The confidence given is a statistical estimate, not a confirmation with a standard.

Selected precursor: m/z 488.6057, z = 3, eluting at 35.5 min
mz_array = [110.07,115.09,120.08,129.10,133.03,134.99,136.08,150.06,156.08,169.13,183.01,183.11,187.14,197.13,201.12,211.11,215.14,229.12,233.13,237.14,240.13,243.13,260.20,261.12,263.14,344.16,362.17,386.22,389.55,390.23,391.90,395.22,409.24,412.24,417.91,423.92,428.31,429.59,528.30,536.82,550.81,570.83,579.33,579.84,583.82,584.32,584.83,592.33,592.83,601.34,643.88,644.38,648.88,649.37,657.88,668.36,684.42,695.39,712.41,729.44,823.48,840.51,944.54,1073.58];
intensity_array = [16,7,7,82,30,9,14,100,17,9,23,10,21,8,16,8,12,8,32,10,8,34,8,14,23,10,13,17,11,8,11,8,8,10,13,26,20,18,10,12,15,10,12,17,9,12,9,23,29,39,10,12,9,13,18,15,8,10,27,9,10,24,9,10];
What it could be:
* KEGRQIKPYTLM	near certain
Mods: none | Chemical formula: C65H110N18O18S | Calculated monoisotopic mass: 1462.7966 Da | Mass error: -0.9 ppm | Explained intensity: 39% | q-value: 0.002 | From protein: Proteasome subunit beta type-3 (PSMB3, P49720) | Position in protein: 77-88 | Observed mass: 1462.795 Da | Stretches of unproven order: E2-I6, P8-Y9
Fragment ions: [(150.06, "y1"), (263.14, "y2"), (668.36, "y11^2+"), (712.41, "b6"), (840.51, "b7"), (550.81, "b9^2+"), (601.34, "b10^2+"), (657.88, "b11^2+"), (240.13, "b2-H2O"), (695.39, "b6-NH3"), (823.48, "b7-NH3"), (412.24, "b7-NH3^2+"), (592.33, "b10-H2O^2+"), (592.83, "b10-NH3^2+"), (648.88, "b11-H2O^2+"), (649.37, "b11-NH3^2+"), (684.42, "a6"), (344.16, "internal PYT-H2O"), (362.17, "internal PYT"), (136.08, "Imm-Y")]

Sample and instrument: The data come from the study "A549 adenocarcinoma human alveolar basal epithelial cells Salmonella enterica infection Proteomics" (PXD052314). Organisms in this study: Escherichia coli and Homo sapiens. The study asks whether proteasome-derived peptides act as antimicrobial defense peptides and how proteasome composition changes during bacterial infection. A549 lung epithelial cells were infected with Salmonella enterica for 1 or 4 hours in triplicate and analysed by whole-cell shotgun proteomics, peptidomics of proteasome-derived peptides (MAPP) and proteasome pull-down proteomics. The sample: strain: A549; material: cells. The peptides went into the measurement without being digested by a protease. MS2 spectra: HCD, acquired on Orbitrap Exploris 480.